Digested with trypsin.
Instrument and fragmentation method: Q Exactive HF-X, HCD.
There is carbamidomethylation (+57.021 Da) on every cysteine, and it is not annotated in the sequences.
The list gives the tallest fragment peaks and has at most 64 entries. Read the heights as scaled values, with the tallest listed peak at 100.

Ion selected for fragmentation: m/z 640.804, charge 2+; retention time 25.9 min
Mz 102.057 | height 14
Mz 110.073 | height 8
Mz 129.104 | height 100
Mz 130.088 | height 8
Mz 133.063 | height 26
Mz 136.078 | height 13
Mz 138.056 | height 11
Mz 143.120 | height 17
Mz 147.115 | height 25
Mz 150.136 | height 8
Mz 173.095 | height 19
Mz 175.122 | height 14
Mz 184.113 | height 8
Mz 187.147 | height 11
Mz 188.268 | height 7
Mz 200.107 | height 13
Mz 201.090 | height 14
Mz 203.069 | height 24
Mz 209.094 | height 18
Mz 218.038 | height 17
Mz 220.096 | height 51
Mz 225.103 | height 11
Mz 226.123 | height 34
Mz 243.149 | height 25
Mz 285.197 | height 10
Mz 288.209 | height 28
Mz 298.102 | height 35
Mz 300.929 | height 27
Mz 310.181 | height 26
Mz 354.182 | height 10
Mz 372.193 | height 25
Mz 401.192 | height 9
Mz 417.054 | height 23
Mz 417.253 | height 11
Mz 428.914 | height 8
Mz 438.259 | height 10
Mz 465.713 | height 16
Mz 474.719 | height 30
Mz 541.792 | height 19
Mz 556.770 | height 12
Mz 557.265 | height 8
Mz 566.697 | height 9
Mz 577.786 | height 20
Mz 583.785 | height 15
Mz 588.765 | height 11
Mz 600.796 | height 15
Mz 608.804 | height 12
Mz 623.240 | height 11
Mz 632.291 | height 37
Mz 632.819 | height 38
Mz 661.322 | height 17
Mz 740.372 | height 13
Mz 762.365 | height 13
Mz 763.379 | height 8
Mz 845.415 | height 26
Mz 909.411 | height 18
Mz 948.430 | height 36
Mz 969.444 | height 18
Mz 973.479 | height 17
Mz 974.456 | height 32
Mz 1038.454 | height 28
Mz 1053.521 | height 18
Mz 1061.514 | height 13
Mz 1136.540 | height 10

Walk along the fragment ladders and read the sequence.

The precursor at m/z 640.804 with charge 2+ has a neutral mass of 1279.593 Da.

y series, read from the C-terminus, starting from water plus a proton (19.018):
y1 175.122: +156.104 = R
y2 288.209: +113.087 = L/I
y3 417.253: +129.044 = E
y5 661.322: +244.069 = possibly D + E, or M(+15.99) + P
y6 762.365: +101.043 = T
y7 909.411: +147.046 = M(+15.99)
y8 1038.454: +129.043 = E
Whole peptide (MH+) minus the last y ion: 242.15 = possibly K + N

The b ions, taken from the N-terminus, build up from a proton (1.007):
b2 243.149: +242.142 = possibly E + L/I, or K + N
b3 372.193: +129.044 = E

These steps get as far as (242.142 Da)EM(+15.99)T(244.069 Da)ELR, leaving the gaps open. L is written for L/I.

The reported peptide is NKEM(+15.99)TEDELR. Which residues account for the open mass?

242.142: NK, 242.138 by calculation
244.069: ED, 244.070 by calculation
Its calculated mass is 1279.571 Da, and the precursor gives 1279.593.

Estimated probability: 99%
Fragment ions:
102.057	E immonium
175.122	y(1)
226.123	b(2)-NH3
243.149	b(2)
288.209	y(2)
354.182	b(3)-H2O
372.193	b(3)
417.253	y(3)
583.785	y(9)^2+
608.804	precursor-CH4SO^2+
632.291	precursor-NH3^2+
661.322	y(5)
762.365	y(6)
845.415	y(7)-CH4SO
909.411	y(7)
974.456	y(8)-CH4SO
1038.454	y(8)